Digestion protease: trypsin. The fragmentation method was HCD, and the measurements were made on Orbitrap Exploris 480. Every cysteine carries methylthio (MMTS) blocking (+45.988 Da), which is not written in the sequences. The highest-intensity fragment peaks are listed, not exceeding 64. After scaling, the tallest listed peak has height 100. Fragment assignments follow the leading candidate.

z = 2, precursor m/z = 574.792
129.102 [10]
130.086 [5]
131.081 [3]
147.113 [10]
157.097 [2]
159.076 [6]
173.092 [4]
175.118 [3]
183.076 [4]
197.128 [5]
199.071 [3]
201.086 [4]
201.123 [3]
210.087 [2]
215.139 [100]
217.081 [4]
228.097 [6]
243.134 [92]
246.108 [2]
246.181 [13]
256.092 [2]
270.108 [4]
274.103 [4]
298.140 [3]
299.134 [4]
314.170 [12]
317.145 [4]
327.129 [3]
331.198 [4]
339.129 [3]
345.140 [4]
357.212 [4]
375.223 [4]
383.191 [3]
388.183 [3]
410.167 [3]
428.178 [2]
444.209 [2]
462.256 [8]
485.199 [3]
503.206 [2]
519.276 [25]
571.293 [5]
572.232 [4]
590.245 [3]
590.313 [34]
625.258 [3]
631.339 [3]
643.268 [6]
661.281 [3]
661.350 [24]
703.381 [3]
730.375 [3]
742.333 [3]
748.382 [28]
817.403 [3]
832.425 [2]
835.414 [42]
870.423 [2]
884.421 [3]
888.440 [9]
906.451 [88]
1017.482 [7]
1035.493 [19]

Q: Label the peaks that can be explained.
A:
147.113,y_1 +K
246.181,y_2 +V
375.223,y_3 +E
462.256,y_4 +S
519.276,y_5 +G
590.313,y_6 +A
661.350,y_7 +A
748.382,y_8 +S
835.414,y_9 +S
906.451,y_10 +A
1035.493,y_11 +E
243.134,b_2 +LE
314.170,b_3 +A
129.102,y_1-H2O
130.086,y_1-NH3
357.212,y_3-H2O
730.375,y_8-H2O
817.403,y_9-H2O
888.440,y_10-H2O
1017.482,y_11-H2O
383.191,b_4-H2O
215.139,a_2
131.081,internal AS-CO
159.076,internal AS
173.092,internal EA-CO
183.076,internal EA-H2O
199.071,internal SE-H2O
201.086,internal EA
217.081,internal SE
228.097,internal ASS-H2O
246.108,internal ASS
256.092,internal GSE-H2O
274.103,internal GSE
317.145,internal ASSA
345.140,internal AGSE

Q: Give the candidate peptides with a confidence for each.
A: LEASSAAGSEVK (prob. 99%)

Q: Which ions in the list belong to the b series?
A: b2 and b3.